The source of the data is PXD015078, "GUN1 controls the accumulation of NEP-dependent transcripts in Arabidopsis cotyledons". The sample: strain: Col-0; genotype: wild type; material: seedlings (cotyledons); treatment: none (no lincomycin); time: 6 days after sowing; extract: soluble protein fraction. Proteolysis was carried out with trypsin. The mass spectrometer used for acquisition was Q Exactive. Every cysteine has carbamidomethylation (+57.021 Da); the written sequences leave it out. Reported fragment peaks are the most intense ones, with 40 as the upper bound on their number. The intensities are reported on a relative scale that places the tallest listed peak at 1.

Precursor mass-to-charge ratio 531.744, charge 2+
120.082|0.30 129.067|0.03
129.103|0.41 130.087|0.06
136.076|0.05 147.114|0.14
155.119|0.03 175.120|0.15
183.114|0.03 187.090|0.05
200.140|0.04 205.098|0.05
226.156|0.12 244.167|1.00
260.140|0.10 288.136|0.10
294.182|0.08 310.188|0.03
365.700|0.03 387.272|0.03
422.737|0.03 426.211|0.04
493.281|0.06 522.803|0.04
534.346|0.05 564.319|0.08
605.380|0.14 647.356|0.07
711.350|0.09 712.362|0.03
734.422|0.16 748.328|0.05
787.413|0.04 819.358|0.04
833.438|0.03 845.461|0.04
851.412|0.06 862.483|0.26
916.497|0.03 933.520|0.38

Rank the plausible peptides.
  FGM(ox)M(ox)AAQFK (almost certain)

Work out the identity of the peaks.
* 120.082 = imm F
* 129.103 = y(1)-H2O
* 130.087 = y(1)-NH3
* 147.114 = y(1)
* 187.090 = b(2)-H2O
* 205.098 = b(2)
* 288.136 = b(3)-CH4SO
* 294.182 = y(2)
* 493.281 = y(4)
* 564.319 = y(5)
* 647.356 = y(6)-CH4SO
* 711.350 = y(6)
* 851.412 = y(8)-CH4SO

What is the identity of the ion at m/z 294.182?
Ion y(2) is the peak at m/z 294.182: the last 2 residues (FK), charge 1+.

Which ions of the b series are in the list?
b2.

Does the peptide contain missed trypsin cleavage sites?
Missed cleavages: none.

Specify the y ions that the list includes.
y1, y2, y4, y5 and y6.